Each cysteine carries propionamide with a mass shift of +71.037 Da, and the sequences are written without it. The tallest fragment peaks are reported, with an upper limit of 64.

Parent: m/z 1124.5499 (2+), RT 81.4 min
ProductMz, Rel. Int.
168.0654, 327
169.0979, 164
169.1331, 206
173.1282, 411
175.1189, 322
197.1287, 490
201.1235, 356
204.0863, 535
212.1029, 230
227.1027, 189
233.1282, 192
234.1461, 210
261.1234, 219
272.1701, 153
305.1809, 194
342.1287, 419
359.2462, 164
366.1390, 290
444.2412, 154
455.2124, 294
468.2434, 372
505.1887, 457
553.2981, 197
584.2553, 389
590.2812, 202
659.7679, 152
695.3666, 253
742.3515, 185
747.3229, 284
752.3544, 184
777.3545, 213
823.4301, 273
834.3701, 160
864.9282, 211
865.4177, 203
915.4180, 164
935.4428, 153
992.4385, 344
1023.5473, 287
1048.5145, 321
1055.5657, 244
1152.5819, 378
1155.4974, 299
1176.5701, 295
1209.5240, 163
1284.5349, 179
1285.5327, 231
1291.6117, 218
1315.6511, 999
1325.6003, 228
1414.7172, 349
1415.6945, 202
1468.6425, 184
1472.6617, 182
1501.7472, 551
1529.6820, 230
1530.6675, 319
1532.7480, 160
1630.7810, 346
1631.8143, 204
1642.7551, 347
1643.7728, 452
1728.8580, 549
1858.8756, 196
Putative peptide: YPEDLESVYETVQNIYSAK (prob. 0.90)
Mods: none
Molecular formula: C101H150N22O36
Theoretical neutral mass: 2247.0583 Da
Share of listed intensity explained: 39%
From protein: F-box protein 21 (FBXO21, A0AAA9SK64)
Residues: 604-622
Stretches of unproven order: Y1-P2, T11-V12, N14-I15, S17-K19
Assignments: y2-NH3 at 201.12; a2 at 233.13; b2 at 261.12; y3 at 305.18; internal PED at 342.13; internal PEDL at 455.21; y4 at 468.24; b4 at 505.19; internal PEDLE at 584.26; y6 at 695.37; b6 at 747.32; y7 at 823.43; b8-H2O at 915.42; y9 at 1023.55; y10 at 1152.58; y11 at 1315.65; y12 at 1414.72; y13 at 1501.75; y14 at 1630.78; y16 at 1858.88

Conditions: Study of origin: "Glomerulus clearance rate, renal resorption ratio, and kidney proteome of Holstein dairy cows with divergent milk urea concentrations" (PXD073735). Derived from Bos taurus. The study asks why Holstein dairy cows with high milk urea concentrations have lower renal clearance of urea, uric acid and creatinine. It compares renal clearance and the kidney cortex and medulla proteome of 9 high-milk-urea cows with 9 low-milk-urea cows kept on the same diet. Recorded for this sample: strain: German Holstein; material: kidney cortex and medulla; medium: total mixed ration, 15% crude protein. enzyme=trypsin. Instrument: Q Exactive HF.